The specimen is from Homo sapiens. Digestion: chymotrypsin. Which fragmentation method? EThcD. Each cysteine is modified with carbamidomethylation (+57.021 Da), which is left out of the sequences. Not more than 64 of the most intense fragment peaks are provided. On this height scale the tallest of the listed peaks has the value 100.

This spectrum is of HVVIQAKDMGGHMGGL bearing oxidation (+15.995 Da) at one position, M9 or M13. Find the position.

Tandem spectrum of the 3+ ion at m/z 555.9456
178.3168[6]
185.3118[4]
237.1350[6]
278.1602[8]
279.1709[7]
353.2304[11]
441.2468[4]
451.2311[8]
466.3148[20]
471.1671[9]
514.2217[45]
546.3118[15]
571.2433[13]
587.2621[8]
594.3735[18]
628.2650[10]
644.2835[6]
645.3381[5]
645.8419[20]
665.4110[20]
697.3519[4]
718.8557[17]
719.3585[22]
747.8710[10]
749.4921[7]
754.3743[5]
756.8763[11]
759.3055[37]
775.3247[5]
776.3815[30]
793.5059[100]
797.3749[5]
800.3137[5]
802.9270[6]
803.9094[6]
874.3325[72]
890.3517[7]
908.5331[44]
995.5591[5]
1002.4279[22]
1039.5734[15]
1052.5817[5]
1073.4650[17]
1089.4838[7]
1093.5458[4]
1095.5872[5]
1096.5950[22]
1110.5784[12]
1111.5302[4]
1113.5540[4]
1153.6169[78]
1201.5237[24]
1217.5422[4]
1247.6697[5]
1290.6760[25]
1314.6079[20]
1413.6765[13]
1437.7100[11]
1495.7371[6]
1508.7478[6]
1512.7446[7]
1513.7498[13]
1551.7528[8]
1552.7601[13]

HVVIQAKDMGGHM[Oxidation]GGL, with M13 as the site. z5 at 514.2217, c11 at 1153.6169 and c12 at 1290.6760 will fit M13 but will not fit M9.

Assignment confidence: 0.99
Peak labels:
  237.1350 b2
  353.2304 c3
  466.3148 c4
  514.2217 z5
  571.2433 z6
  587.2621 y6
  594.3735 c5
  628.2650 z7
  644.2835 y7
  645.8419 c12^2+
  665.4110 c6
  719.3585 c13^2+
  747.8710 c14^2+
  756.8763 z15^2+
  759.3055 z8
  775.3247 y8
  776.3815 c15^2+
  793.5059 c7
  874.3325 z9
  890.3517 y9
  908.5331 c8
  1002.4279 z10
  1039.5734 c9
  1073.4650 z11
  1089.4838 y11
  1095.5872 c10-H
  1096.5950 c10
  1153.6169 c11
  1201.5237 z12
  1217.5422 y12
  1290.6760 c12
  1314.6079 z13
  1413.6765 z14
  1437.7100 c13
  1512.7446 z15
  1513.7498 z15+H
  1551.7528 c15
  1552.7601 c15 isotope